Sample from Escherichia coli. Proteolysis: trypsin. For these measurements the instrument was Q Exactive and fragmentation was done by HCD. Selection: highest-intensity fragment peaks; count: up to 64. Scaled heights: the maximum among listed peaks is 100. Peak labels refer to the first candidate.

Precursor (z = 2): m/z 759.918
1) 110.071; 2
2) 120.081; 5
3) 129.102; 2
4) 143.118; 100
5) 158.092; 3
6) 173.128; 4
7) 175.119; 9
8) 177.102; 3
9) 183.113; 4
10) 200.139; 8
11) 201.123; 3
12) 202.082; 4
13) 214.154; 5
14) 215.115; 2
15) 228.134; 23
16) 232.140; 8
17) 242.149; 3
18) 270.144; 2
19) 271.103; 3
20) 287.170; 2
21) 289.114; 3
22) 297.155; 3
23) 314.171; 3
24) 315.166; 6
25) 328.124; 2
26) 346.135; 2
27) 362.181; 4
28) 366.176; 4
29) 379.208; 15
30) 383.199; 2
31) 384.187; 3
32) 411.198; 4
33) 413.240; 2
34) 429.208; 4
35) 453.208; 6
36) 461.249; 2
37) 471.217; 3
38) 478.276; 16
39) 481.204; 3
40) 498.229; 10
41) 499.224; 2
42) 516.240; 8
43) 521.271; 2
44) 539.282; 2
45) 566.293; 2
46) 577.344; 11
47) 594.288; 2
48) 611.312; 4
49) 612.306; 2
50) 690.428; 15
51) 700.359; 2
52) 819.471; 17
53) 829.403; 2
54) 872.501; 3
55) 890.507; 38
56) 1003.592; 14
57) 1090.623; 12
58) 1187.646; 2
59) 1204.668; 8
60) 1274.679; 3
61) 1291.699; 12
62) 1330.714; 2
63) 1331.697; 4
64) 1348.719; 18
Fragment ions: y1 +R (175.119); y2 +G (232.140); y3 +F (379.208); y4 +V (478.276); y5 +V (577.344); y6 +L (690.428); y7 +E (819.471); y8 +A (890.507); y9 +L (1003.592); y10 +S (1090.623); y11 +N (1204.668); y12 +S (1291.699); y13 +G (1348.719); b2 +[Carbamidomethyl]-LG (228.134); b3 +S (315.166); b4 +N (429.208); b5 +S (516.240); b7 +LA (700.359); b8 +E (829.403); y1-NH3 (158.092); y2-NH3 (215.115); y3-NH3 (362.181); y4-NH3 (461.249); y8-H2O (872.501); y11-NH3 (1187.646); y12-NH3 (1274.679); y13-H2O (1330.714); y13-NH3 (1331.697); b3-H2O (297.155); b4-H2O (411.198); b5-H2O (498.229); b6-H2O (611.312); a1 (143.118); a2 (200.139); a3 (287.170); int. SL-CO (173.128); int. SL-H2O (183.113); int. SL (201.123); int. SN (202.082); int. SNS-H2O (271.103); int. SNS (289.114); int. LAE (314.171); int. GSNS (346.135); int. AELV (413.240); imm. F (120.081)
Best candidate: [Carbamidomethyl]-LGSNSLAELVVFGR (moderate, 80%)
Measured neutral mass: 1517.821 Da